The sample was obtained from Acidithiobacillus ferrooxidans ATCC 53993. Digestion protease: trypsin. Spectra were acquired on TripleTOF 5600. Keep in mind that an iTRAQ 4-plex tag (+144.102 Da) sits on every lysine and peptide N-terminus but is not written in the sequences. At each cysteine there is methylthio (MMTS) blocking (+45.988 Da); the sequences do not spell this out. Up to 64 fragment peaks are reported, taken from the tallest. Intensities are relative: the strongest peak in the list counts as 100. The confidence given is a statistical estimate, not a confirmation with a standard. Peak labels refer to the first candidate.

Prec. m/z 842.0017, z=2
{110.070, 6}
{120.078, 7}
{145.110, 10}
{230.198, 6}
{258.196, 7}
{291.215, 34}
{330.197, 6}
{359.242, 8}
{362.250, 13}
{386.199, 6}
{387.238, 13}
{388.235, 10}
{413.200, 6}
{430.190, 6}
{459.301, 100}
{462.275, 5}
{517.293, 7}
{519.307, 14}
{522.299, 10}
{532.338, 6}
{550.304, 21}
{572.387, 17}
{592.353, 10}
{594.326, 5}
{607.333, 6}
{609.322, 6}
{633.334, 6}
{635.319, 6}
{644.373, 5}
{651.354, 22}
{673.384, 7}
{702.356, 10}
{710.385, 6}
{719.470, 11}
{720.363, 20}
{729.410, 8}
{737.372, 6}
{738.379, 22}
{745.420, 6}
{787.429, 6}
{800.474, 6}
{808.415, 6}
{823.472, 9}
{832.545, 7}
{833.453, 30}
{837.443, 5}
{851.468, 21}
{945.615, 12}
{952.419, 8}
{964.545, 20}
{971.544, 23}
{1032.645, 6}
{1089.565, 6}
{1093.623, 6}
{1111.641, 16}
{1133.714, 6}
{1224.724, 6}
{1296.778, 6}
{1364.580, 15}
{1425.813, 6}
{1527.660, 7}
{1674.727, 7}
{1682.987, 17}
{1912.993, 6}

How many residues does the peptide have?
Residue count: 12.

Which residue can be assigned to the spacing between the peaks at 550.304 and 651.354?
The difference is 101.050, which corresponds to threonine (T), residue mass 101.048.

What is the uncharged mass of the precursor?
The calculation (m/z − 1.00728) × 2 returns 1681.989 Da.

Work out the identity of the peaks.
y(1) +K (291.215), y(2) +A (362.250), y(3) +P (459.301), y(4) +I (572.387), y(5) +F (719.470), y(6) +L (832.545), y(7) +L (945.615), y(8) +S (1032.645), y(9) +T (1133.714), y(10) +Y (1296.778), y(11) +E (1425.813), b(1) +L (258.196), b(2) +E (387.238), b(3) +Y (550.304), b(4) +T (651.354), b(5) +S (738.379), b(6) +L (851.468), b(7) +L (964.545), b(4)-H2O (633.334), b(5)-H2O (720.363), b(6)-H2O (833.453), b(8)-H2O (1093.623), a(1) (230.198), a(2) (359.242), a(3) (522.299), a(5) (710.385), a(6) (823.472), imm(F) (120.078), whole tag (145.110)

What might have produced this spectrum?
LEYTSLLFIPAK [very high, 99%]

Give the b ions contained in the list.
b1, b2, b3, b4, b5, b6 and b7.

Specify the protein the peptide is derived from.
Chaperone protein HtpG (htpG, B5EQZ5), residues 273 to 284.

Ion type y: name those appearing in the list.
y1, y2, y3, y4, y5, y6, y7, y8, y9, y10 and y11.